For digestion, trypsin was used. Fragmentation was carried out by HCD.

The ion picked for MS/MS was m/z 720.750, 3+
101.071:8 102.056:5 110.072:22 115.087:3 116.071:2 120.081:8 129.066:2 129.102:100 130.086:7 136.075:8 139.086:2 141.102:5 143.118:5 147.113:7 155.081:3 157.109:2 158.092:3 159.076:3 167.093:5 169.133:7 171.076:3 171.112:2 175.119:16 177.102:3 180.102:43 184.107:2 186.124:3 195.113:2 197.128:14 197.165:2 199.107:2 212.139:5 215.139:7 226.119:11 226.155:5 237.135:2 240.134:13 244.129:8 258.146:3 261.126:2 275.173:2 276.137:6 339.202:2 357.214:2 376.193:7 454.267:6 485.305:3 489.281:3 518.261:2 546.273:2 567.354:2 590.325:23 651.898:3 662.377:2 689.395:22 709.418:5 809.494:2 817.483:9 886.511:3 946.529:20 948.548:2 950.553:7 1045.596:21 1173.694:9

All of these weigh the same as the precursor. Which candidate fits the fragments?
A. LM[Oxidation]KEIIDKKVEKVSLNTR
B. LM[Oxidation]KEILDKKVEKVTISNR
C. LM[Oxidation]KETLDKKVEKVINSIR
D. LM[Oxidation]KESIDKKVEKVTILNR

Answer: B

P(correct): 0.99
Matched peaks: 102.056 is E immonium, 157.109 is y1-H2O, 158.092 is y1-NH3, 175.119 is y1, 195.113 is b3^2, 197.128 is b2-CH4SO, 261.126 is b2, 357.214 is internal LDK, 376.193 is y3, 454.267 is b4-CH4SO, 485.305 is internal LDKK, 489.281 is y4, 518.261 is b4, 590.325 is y5, 689.395 is y6, 817.483 is y7, 886.511 is y15^2, 946.529 is y8, 950.553 is y16^2, 1045.596 is y9, 1173.694 is y10